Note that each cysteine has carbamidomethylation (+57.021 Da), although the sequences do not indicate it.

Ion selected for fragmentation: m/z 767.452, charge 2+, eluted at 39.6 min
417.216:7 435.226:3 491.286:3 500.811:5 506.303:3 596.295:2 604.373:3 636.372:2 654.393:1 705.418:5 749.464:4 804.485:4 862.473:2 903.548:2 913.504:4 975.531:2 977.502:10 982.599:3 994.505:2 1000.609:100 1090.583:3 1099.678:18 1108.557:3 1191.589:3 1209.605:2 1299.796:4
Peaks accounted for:
y5	491.286
y6	604.373
y7	705.418
y8	804.485
y9	903.548
y10	1000.609
y10 2+	500.811
y11	1099.678
y13	1299.796
b4	435.226
y10-H2O	982.599
b4-H2O	417.216
Peptide matches:
1) FSSIVPVVTLGSISK, 99%
Mods: none | Chemical formula: C71H120N16O21 | Monoisotopic mass: 1532.8814 Da | Matched intensity: 78% | Backbone bonds with an ion: 8 of 14 | Measured neutral mass: 1532.889 Da | Order taken from the database: F1-S2, S3-I4, G11-K15
Likely also present: IITHPNFNGNTLDNDIM[Oxidation]LIK (3+), giving y7 862.473, y8 977.502, y9 1090.583, b10 1108.557, b11 1209.605

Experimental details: The sample originates from Arabidopsis thaliana. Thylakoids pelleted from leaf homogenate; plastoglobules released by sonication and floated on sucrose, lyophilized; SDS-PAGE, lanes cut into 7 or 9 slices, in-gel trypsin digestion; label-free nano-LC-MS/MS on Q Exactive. Sample details: strain: Col-0; time: 2.5 weeks growth; medium: soil, 16 hour photoperiod. Protein digestion was performed with trypsin. The mass spectrometer was Q Exactive.